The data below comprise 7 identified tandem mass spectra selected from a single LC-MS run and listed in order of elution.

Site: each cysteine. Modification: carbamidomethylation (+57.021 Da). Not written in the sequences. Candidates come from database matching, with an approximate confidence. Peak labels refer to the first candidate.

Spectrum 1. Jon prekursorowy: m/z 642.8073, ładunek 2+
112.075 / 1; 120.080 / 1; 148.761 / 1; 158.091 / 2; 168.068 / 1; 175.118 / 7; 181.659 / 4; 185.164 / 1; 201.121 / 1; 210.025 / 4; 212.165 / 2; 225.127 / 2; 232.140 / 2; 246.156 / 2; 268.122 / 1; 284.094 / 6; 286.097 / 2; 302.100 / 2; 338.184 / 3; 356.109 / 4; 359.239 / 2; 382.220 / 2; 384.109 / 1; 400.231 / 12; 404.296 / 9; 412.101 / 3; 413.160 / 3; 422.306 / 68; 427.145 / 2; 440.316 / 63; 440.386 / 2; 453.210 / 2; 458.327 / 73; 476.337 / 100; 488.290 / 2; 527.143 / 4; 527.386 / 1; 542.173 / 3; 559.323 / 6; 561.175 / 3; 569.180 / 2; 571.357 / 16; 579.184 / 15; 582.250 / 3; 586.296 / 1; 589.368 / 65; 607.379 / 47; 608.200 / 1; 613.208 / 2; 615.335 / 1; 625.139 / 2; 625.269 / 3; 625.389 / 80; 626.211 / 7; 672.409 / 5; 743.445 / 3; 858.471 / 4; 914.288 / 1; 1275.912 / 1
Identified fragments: 158.091 = y1-NH3, 175.118 = y1, 246.156 = y2, 356.109 = b3, 359.239 = y3, 427.145 = b4, 488.290 = y4, 542.173 = b5, 559.323 = y5, 613.208 = b6, 672.409 = y6, 743.445 = y7, 858.471 = y8
Peptide call: [-17.0265]-QEDADALAEIAR - 0.90
Error: +0.5 ppm
Intensity explained: 6%

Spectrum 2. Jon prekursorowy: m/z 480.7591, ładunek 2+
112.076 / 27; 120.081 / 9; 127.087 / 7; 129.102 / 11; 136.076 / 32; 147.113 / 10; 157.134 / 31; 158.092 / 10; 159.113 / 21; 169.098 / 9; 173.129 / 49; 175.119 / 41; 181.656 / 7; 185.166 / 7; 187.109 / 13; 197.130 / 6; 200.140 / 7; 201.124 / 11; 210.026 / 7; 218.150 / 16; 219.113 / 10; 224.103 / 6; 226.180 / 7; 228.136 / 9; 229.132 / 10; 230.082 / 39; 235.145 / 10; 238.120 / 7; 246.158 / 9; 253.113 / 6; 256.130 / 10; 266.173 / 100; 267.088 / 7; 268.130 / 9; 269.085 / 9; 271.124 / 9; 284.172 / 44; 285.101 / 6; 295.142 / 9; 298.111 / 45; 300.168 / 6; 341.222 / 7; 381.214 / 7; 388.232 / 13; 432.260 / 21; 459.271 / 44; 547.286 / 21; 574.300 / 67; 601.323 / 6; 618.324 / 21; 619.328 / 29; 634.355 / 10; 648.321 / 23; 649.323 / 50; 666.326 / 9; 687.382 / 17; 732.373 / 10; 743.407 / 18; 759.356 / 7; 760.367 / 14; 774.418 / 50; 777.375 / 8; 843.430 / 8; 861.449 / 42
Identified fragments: 158.092 = y1-NH3, 159.113 = a2, 169.098 = b2-H2O, 175.119 = y1, 187.109 = b2, 229.132 = y2-NH3, 246.158 = y2, 256.130 = b3-H2O, 300.168 = y3-NH3, 388.232 = y4, 459.271 = y5, 574.300 = y6, 687.382 = y7, 774.418 = y8, 843.430 = y9-H2O, 861.449 = y9
Peptide call: VSSIDAAAAR - 0.99
Error: +0.0 ppm
Intensity explained: 31%

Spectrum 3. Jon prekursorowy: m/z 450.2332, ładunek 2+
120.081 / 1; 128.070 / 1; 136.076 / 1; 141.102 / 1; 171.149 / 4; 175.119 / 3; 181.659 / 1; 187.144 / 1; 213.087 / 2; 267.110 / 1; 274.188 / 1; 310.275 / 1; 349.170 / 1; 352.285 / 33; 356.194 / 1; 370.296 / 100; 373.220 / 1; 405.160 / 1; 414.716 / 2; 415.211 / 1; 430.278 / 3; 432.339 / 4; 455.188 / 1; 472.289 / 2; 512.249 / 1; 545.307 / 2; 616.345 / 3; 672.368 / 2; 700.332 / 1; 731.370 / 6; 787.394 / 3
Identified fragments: 141.102 = a2, 175.119 = y1, 414.716 = y8²⁺, 430.278 = y4, 545.307 = y5, 616.345 = y6, 731.370 = y7
Peptide call: APDADAALR - 0.90
Error: +1.1 ppm
Intensity explained: 11%

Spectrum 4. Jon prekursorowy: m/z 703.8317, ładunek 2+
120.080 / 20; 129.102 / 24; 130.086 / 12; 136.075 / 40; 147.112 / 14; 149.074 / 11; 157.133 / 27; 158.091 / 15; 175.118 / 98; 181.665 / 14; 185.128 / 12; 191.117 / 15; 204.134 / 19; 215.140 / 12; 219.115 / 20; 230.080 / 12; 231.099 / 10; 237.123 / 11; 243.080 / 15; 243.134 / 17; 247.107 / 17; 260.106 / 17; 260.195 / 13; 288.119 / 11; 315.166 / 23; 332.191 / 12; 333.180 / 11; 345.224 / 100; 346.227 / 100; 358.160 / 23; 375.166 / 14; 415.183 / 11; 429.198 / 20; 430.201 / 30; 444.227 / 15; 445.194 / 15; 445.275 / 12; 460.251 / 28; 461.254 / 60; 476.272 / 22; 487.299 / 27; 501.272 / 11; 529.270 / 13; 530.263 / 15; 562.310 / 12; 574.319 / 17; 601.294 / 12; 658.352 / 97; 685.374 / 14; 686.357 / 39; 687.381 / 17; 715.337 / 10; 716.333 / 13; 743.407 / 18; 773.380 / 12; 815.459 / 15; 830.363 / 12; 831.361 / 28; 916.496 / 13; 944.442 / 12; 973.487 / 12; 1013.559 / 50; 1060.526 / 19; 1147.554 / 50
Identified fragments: 158.091 = y1-NH3, 175.118 = y1, 243.080 = b2-NH3, 260.106 = b2, 288.119 = internal ASE, 444.227 = y4-H2O, 658.352 = y6, 773.380 = y7, 973.487 = y9, 1060.526 = y10, 1147.554 = y11
Peptide call: MQSSSLDPVASER - 0.99
Error: -1.3 ppm
Intensity explained: 24%
Likely also present: YTQPTGAIEINAK (2+, m/z 703.37): 147.112 = y1, 332.191 = y3, 445.275 = y4, 574.319 = y5, 815.459 = y8, 1013.559 = y10

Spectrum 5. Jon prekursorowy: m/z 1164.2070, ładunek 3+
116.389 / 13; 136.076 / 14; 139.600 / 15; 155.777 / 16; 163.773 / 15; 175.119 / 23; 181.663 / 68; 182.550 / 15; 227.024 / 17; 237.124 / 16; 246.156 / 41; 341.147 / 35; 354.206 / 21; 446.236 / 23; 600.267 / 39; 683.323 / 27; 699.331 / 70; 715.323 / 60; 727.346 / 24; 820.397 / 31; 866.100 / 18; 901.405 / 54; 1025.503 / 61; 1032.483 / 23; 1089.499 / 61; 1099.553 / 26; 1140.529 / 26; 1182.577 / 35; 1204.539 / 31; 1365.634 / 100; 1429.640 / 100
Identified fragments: 136.076 = Imm-Y, 175.119 = y1, 246.156 = y2, 341.147 = internal PQD, 446.236 = y4, 600.267 = b6, 683.323 = y13-CH4SO²⁺, 699.331 = b7, 715.323 = y13²⁺, 820.397 = y7, 1025.503 = y10-CH4SO, 1032.483 = y9, 1089.499 = y10, 1140.529 = y11-CH4SO, 1204.539 = y11, 1365.634 = y13-CH4SO, 1429.640 = y13
Peptide call: DLADQGVPMVGISSNDVVTYPQDGPDQM[+15.9949]VAEAR - 0.90
Error: -1.0 ppm
Intensity explained: 68%

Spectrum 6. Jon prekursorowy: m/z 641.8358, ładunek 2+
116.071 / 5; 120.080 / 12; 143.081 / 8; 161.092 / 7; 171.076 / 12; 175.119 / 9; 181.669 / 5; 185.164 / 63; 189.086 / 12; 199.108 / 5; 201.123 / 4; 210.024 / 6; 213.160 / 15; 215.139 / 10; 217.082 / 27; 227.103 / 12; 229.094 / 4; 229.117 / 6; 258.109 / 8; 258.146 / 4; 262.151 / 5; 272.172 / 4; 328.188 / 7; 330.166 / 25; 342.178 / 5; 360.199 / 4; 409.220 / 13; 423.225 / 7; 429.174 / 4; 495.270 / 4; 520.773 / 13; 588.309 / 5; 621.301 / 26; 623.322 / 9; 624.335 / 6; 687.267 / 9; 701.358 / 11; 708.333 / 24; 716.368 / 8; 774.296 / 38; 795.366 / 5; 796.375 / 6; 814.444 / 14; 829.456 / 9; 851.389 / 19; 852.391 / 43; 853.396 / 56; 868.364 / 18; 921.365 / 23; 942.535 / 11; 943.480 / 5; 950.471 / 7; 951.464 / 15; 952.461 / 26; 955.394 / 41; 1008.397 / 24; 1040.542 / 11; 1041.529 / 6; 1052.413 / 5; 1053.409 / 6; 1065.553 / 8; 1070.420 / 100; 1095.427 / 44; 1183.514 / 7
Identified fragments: 175.119 = y1, 215.139 = a2, 272.172 = y2, 342.178 = y6-H2O²⁺, 520.773 = y9²⁺, 701.358 = y6, 814.444 = y7, 943.480 = y8, 1040.542 = y9
Peptide call: EIPEITAQEPR - 0.90
Error: +0.4 ppm
Intensity explained: 8%
Likely also present: VIDSCSPDSFR (2+, m/z 641.79): 213.160 = b2, 328.188 = b3, 409.220 = y3, 621.301 = y5, 708.333 = y6, 868.364 = y7, 955.394 = y8, 1070.420 = y9, 1183.514 = y10

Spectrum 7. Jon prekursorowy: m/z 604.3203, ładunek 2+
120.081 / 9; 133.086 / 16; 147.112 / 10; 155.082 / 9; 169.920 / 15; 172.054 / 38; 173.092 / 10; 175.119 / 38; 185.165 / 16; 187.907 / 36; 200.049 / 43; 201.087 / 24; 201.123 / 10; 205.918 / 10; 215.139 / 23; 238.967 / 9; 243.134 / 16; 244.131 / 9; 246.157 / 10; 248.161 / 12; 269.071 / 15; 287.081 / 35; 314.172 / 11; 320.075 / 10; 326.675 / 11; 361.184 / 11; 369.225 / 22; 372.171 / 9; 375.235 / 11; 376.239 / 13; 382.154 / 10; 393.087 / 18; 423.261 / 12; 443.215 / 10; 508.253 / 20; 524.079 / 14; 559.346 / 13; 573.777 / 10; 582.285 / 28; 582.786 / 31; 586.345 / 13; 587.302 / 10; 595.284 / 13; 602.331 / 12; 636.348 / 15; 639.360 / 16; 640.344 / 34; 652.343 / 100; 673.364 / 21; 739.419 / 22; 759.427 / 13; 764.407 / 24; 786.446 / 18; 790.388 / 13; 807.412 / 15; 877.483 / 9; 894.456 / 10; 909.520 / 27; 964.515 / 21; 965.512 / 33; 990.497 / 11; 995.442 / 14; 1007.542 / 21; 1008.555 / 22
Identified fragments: 175.119 = y1, 215.139 = a2, 243.134 = b2, 314.172 = b3, 326.675 = y6²⁺, 369.225 = y3, 443.215 = b4, 652.343 = y6, 965.512 = y9
Peptide call: ELAELPGEPPR - 0.98
Error: +1.3 ppm
Intensity explained: 22%

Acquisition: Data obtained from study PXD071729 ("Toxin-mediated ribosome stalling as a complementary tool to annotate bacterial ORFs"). This one is from Mycobacterium tuberculosis H37Rv. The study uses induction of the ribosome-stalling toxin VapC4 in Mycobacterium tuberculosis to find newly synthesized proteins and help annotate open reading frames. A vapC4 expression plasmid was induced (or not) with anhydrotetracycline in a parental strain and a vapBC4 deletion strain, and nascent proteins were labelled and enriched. The protease used was trypsin. Acquisition instrument: Orbitrap Eclipse.